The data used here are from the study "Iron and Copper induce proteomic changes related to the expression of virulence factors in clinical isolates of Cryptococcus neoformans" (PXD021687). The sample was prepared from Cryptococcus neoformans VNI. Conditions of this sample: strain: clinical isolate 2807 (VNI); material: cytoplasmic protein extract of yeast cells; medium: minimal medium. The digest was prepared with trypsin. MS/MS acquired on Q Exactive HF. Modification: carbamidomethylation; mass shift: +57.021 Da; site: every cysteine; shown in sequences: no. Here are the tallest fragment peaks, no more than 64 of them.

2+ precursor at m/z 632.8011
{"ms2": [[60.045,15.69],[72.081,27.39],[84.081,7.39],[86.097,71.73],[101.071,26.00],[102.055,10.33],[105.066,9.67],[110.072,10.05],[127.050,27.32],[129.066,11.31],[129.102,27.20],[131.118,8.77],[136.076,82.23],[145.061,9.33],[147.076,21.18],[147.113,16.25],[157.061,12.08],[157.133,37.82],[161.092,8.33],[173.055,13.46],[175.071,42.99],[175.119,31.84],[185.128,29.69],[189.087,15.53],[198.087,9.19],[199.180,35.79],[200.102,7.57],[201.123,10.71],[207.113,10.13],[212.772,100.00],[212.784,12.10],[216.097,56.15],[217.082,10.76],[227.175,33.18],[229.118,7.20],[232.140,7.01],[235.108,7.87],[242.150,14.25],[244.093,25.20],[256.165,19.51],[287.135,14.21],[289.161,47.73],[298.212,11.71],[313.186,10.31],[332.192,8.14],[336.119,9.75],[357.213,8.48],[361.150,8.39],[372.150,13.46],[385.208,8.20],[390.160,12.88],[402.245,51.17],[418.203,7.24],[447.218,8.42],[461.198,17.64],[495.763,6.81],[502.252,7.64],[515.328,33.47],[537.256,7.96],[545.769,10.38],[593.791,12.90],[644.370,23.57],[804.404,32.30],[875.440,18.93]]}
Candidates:
- SSSQACELLNR (99%)
Mods: only the fixed ones
Mass error: -0.1 ppm
Bond coverage: 9 of 10
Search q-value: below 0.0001
Protein match: Presequence protease, mitochondrial (CNAG_01339, J9VMX9)
Protein positions: 750-760
Stretches of unproven order: none
Annotated peaks: 60.045 [a1], 86.097 [imm. L/I], 101.071 [imm. Q], 102.055 [imm. E], 147.076 [a2], 157.061 [b2-H2O], 175.071 [b2], 175.119 [y1], 244.093 [b3-H2O], 287.135 [internal SQA], 289.161 [y2], 372.150 [b4-H2O], 390.160 [b4], 402.245 [y3], 461.198 [b5], 502.252 [y8++], 515.328 [y4], 537.256 [y9-NH3++], 545.769 [y9++], 644.370 [y5], 804.404 [y6], 875.440 [y7]